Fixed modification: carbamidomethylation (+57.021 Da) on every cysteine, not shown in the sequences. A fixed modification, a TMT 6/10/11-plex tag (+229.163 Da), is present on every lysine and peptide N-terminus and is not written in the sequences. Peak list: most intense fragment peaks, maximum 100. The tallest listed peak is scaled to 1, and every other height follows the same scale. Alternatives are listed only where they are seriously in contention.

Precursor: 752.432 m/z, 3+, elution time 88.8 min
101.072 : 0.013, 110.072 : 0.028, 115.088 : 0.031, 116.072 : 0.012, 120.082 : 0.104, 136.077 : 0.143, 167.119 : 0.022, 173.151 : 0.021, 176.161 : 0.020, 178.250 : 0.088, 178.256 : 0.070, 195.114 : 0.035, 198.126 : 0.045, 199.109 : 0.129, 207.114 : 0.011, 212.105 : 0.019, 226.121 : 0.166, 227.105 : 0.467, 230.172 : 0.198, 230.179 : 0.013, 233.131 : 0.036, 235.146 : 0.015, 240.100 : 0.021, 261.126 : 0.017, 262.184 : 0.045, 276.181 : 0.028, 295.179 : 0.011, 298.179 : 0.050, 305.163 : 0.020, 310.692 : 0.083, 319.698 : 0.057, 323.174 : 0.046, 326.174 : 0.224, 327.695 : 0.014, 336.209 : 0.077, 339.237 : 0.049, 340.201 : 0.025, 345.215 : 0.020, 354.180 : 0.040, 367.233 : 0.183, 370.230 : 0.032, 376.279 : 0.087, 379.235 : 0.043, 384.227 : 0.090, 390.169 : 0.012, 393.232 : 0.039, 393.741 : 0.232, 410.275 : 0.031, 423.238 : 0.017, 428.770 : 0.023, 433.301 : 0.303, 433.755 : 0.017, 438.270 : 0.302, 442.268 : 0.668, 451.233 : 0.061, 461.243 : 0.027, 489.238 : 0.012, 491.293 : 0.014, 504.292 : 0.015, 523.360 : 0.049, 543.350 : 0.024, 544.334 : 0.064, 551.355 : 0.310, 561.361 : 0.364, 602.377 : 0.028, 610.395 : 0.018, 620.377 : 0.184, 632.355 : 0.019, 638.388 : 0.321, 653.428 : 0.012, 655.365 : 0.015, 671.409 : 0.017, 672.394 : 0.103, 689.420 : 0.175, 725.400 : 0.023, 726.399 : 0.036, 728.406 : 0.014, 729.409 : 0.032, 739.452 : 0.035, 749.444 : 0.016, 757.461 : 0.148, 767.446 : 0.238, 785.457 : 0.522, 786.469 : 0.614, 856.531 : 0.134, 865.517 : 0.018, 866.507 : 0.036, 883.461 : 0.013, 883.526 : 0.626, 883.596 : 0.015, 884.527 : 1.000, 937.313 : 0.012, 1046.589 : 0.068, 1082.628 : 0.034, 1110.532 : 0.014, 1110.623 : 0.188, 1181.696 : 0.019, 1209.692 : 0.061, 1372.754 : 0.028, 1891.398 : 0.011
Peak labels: y1 (376.279), y2 (433.301), y3 (561.361), y4 (689.420), y4^2+ (345.215), y5 (786.469), y5^2+ (393.741), y6 (883.526), y6^2+ (442.268), y7 (1046.589), b1 (367.233), b2 (438.270), b3 (551.355), b3^2+ (276.181), b4 (638.388), b4^2+ (319.698), b5 (785.457), b5^2+ (393.232), b6 (884.527), b7^2+ (491.293), b8 (1110.623), b9 (1209.692), b10 (1372.754), y3-H2O (543.350), y3-NH3 (544.334), y4-H2O (671.409), y4-NH3 (672.394), b4-H2O (620.377), b4-H2O^2+ (310.692), b5-H2O (767.446), b5-H2O^2+ (384.227), b11-H2O^2+ (726.399), a1 (339.237), a2 (410.275), a3 (523.360), a4 (610.395), a5 (757.461), a6 (856.531), a8 (1082.628), a9 (1181.696), internal-PP-CO (167.119), internal-PP (195.114), internal-PQ-CO (198.126), internal-PE-CO (199.109), internal-PQ (226.121), internal-PE (227.105), internal-YP-CO (233.131), internal-YP (261.126), internal-PPQ (323.174), internal-VPE (326.174), internal-PQQ (354.180), internal-PPQQ (451.233), internal-PEVY (489.238), imm(Q) (101.072), imm(H) (110.072), imm(F) (120.082), imm(Y) (136.077), whole tag (230.172)
Proposed peptide: HAISFVPEVYPPQQGK, very high
Modifications: only the fixed ones | Monoisotopic mass: 2254.2516 Da | Intensity explained: 90% | Backbone bonds with an ion: 15 of 15 | Source protein: Rubrerythrin (Dhaf_2235, B8FSQ7) | Protein positions: 51-66 | Protein's organism: Desulfitobacterium hafniense | Precursor neutral mass: 2254.274 Da | Specificity: one end was not made by the enzyme | Residues whose order the peaks leave open: none

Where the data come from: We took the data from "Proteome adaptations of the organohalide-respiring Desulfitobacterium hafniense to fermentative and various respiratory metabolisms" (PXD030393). The origin of the sample is Desulfitobacterium hafniense DCB-2. The enzyme used for digestion was trypsin. Fragmentation by HCD; spectra measured on Orbitrap Fusion Lumos.